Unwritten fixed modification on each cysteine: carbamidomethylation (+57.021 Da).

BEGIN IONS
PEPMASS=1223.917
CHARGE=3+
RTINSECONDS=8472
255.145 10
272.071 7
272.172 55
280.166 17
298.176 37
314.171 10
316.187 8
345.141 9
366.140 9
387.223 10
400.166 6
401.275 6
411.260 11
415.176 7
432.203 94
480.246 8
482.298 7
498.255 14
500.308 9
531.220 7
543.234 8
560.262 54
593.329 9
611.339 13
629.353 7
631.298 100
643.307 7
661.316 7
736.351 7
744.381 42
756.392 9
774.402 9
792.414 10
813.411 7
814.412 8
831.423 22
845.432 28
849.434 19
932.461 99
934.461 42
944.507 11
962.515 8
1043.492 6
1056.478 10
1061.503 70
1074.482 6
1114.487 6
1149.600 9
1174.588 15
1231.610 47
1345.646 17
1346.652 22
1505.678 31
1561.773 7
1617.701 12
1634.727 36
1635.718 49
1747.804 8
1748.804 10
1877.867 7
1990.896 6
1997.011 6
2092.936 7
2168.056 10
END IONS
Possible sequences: {"ITTIAEYGIGSGQTWTDQIECNGLESTLAQCPR": "90%"}
Formula: C155H245N43O56S2
Matched intensity: 82%
Species: Sparus aurata
Precursor neutral mass: 3668.729 Da
Order taken from the database: I1-T3, I4-A5, G10-T16, D17-Q18, P32-R33
Identified fragments:
255.145 → y2-NH3
272.172 → y2
298.176 → b3-H2O
314.171 → int IAE
316.187 → b3
345.141 → int TDQ
387.223 → int TTIA
411.260 → b4-H2O
415.176 → y3-NH3
432.203 → y3
482.298 → b5-H2O
500.308 → b5
531.220 → int WTDQ
543.234 → y4-NH3
560.262 → y4
611.339 → b6-H2O
629.353 → b6
631.298 → y5
744.381 → y6
774.402 → b7-H2O
792.414 → b7
831.423 → b8-H2O
845.432 → y7
849.434 → b8
932.461 → y8
944.507 → b9-H2O
962.515 → b9
1043.492 → y9-H2O
1061.503 → y9
1174.588 → y10
1231.610 → y11
1345.646 → y12
1346.652 → y12 isotope
1505.678 → y13
1617.701 → y14-NH3
1634.727 → y14
1635.718 → y14 isotope
1747.804 → y15
1748.804 → y15 isotope
1990.896 → y17

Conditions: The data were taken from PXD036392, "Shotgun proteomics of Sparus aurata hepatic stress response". Sample: Sparus aurata. Proteolysis: trypsin. Acquisition instrument: Q Exactive.